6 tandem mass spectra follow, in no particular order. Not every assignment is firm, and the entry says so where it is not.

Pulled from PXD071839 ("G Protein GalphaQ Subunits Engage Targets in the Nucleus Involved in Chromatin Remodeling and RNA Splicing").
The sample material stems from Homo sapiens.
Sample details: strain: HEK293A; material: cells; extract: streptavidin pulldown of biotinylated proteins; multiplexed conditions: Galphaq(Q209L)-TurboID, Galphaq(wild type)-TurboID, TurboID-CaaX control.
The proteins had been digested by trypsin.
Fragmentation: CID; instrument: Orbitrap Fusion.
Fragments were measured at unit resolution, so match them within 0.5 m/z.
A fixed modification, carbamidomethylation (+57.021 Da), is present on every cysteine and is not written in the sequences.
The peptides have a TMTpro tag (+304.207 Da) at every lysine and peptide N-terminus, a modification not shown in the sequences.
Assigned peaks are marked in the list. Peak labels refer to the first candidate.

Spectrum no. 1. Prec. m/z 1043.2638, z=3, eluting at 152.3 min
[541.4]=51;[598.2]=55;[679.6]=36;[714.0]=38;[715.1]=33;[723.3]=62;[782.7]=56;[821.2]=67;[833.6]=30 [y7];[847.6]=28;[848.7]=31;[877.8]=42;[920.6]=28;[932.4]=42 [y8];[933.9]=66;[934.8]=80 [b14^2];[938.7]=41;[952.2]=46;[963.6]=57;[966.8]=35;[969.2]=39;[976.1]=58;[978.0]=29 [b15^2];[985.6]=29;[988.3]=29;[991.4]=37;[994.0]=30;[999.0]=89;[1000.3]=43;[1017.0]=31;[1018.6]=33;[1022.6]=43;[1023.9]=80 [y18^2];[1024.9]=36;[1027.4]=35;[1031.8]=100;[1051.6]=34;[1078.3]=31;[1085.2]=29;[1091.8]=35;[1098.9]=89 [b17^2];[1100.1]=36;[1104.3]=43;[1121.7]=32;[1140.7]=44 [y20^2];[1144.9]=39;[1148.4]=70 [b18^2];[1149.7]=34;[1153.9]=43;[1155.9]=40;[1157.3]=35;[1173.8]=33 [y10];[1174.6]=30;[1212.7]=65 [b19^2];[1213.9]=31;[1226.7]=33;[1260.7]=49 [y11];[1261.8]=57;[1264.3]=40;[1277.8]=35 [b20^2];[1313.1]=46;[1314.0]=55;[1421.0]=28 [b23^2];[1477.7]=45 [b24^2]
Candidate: SILTQ(deam)PHLYSPVLISQLVQMASQLR - 80%; another sequence or form - 20%
Measured neutral mass: 3126.770 Da

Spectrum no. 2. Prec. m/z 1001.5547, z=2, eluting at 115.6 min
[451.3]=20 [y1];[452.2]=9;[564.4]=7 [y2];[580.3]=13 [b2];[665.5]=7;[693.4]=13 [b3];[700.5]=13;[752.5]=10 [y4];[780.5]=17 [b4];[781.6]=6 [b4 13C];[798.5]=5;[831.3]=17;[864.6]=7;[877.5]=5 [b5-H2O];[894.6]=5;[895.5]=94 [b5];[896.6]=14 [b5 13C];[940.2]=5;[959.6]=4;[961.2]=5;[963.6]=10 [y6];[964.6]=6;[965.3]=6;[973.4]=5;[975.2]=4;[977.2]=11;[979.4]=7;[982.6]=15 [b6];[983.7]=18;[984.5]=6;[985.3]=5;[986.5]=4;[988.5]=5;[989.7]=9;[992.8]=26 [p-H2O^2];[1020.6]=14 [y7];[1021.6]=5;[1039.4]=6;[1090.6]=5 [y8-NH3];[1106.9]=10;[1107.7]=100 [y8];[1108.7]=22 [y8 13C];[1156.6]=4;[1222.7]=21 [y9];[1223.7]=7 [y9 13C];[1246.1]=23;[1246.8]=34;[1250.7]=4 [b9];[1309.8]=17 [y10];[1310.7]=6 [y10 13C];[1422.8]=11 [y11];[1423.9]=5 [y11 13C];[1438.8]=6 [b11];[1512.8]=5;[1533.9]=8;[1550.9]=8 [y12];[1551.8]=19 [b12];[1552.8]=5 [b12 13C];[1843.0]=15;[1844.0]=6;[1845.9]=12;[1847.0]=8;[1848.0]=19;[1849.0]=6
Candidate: FQLSN(deam)SGPNSTIK - 98%
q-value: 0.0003
Measured neutral mass: 2001.095 Da

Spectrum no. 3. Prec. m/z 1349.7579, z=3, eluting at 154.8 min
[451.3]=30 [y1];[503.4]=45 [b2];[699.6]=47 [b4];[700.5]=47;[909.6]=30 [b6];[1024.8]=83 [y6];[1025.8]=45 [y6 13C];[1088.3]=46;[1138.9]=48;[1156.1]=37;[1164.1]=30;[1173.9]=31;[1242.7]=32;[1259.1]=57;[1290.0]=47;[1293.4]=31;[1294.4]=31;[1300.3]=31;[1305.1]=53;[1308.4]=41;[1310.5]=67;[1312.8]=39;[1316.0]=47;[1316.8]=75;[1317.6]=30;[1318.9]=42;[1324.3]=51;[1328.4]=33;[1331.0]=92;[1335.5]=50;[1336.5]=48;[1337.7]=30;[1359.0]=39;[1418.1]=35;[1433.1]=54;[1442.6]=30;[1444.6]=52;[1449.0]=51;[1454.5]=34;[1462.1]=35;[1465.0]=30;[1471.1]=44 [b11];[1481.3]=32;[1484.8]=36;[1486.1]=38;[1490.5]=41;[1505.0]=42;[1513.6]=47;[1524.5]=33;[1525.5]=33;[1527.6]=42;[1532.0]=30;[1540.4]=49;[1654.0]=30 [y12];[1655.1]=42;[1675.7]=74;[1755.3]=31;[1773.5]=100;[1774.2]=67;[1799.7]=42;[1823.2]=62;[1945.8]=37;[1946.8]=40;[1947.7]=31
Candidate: VVPVPLLSLFTGYELETMVCGSPDIPLHLLK via the M+1 peak - 80%; another sequence or form - 20%
Measured neutral mass: 4046.252 Da (M+1 peak)

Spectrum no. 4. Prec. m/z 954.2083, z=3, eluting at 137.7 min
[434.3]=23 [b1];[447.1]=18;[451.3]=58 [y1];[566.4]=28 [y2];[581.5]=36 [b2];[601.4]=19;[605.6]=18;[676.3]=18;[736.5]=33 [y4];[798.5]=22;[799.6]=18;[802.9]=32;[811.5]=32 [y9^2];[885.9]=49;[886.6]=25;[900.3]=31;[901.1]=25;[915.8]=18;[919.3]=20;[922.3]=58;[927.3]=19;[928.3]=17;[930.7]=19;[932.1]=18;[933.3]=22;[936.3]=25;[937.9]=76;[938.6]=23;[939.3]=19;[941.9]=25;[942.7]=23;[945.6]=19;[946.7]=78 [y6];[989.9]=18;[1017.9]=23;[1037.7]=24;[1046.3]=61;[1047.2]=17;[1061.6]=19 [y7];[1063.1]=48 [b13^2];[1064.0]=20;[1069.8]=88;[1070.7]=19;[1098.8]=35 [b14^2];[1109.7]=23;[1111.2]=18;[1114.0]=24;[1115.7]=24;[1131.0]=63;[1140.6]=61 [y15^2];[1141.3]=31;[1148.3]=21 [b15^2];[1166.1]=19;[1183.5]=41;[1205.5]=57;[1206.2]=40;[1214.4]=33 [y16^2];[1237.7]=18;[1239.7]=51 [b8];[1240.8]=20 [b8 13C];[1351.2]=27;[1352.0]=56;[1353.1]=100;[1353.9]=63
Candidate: EFPGFLEN(deam)QKDPLAVDK - 90%
Measured neutral mass: 2859.603 Da

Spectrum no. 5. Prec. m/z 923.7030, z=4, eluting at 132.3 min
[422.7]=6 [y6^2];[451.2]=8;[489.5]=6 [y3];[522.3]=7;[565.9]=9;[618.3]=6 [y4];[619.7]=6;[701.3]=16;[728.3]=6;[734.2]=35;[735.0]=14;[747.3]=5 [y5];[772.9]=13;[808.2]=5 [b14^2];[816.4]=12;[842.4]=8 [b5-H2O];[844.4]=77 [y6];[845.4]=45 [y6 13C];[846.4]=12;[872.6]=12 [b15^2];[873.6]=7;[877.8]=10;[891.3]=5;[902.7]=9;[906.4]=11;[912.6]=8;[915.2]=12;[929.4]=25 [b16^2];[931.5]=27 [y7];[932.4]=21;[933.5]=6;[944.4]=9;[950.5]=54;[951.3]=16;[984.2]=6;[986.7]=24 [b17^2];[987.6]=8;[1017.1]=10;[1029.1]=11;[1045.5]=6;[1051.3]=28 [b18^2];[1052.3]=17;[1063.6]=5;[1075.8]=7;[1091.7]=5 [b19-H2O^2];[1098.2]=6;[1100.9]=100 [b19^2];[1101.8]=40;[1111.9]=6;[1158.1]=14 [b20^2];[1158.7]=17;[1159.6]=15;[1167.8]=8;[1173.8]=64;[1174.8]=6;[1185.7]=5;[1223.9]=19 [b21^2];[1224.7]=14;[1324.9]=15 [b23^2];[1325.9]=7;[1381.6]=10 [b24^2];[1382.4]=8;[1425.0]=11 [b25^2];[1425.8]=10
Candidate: VVEVEVGGGAAGERELDEVDMSDLSPEEQWR - 99%
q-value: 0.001
Measured neutral mass: 3690.783 Da
Peptide ends: one end was not made by the enzyme

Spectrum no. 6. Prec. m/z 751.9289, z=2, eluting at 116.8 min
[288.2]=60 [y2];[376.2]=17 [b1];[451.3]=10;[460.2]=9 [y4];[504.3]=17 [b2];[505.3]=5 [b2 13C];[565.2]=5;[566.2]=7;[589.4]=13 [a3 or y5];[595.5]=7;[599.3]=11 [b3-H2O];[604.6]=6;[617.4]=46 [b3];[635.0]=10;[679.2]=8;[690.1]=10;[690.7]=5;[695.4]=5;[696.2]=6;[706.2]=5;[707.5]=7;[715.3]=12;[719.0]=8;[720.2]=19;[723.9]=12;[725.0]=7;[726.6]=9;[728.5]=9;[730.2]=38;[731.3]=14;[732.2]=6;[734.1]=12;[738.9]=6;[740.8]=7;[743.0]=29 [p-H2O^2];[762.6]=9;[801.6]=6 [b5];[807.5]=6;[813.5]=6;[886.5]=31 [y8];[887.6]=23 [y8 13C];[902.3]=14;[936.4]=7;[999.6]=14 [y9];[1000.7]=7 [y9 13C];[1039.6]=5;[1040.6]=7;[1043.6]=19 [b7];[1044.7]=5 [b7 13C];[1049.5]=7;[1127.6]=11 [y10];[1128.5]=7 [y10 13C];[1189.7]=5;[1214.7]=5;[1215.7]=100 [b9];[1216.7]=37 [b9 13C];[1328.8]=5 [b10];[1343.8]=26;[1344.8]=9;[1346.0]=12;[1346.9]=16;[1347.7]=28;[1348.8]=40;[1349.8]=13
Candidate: AQLPSLEGDLR - 99%
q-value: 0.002
Measured neutral mass: 1501.843 Da
Peptide ends: one end was not made by the enzyme